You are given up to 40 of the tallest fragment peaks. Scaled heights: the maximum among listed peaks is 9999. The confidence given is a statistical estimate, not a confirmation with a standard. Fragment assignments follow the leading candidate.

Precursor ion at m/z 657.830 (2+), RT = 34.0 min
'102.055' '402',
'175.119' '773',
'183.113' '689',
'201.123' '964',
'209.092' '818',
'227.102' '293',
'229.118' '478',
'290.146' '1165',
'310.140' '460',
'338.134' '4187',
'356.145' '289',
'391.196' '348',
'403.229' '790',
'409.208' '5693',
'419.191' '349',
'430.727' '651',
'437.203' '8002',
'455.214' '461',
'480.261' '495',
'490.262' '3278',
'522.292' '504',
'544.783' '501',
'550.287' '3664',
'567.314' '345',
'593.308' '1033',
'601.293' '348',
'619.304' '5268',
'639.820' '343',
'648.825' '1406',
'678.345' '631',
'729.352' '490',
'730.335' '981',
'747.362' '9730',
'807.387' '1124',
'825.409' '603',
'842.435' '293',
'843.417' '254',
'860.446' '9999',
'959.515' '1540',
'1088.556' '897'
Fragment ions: 175.119 y1 +R | 290.146 y2 +D | 403.229 y3 +L | 490.262 y4 +S | 619.304 y5 +E | 747.362 y6 +Q | 860.446 y7 +L | 430.727 y7++ | 959.515 y8 +V | 480.261 y8++ | 1088.556 y9 +E | 544.783 y9++ | 593.308 y10++ +P | 227.102 b2 +EP | 356.145 b3 +E | 455.214 b4 +V | 601.293 y5-H2O | 729.352 y6-H2O | 730.335 y6-NH3 | 842.435 y7-H2O | 843.417 y7-NH3 | 209.092 b2-H2O | 338.134 b3-H2O | 437.203 b4-H2O | 550.287 b5-H2O | 678.345 b6-H2O | 807.387 b7-H2O | 102.055 a1 | 648.825 parent-H2O++ | 183.113 internal-SL-H2O | 201.123 internal-SL | 229.118 internal-EV | 567.314 internal-PEVLQ
Putative peptide: EPEVLQESLDR (0.99)
Bonds covered: 10 of 10
Neutral mass: 1313.645 Da
Order taken from the database: none

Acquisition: Experimental condition: run type: standard. Fragmentation type: HCD. The peptides are synthetic standards.